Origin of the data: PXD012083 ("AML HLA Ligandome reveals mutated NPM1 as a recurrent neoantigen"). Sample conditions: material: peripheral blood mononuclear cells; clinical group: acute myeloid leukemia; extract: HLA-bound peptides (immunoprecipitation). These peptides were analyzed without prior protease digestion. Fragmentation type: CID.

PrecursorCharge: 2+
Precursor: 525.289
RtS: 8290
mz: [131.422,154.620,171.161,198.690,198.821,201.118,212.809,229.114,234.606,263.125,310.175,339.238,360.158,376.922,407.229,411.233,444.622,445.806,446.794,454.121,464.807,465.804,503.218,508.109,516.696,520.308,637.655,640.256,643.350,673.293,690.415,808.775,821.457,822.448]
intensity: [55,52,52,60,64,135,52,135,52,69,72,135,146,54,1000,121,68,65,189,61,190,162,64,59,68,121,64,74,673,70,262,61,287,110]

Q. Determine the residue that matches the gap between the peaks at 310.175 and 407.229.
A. gap=97.054; residue=proline (P); residue mass=97.053

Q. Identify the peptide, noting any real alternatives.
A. DLMGLIPKY
Estimated probability: 0.99
Other contenders: none close

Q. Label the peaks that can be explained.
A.
b2: 229.114
y2: 310.175
int(IPK): 339.238
b3: 360.158
y3: 407.229
y7^2: 411.233
y4: 520.308
b6: 643.350
y6: 690.415
y7: 821.457

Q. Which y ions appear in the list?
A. y2, y3, y4, y6 and y7.

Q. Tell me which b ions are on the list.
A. b2, b3 and b6.

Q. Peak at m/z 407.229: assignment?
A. For m/z 407.229, the assignment is y3: the last 3 residues (PKY), charge 1+.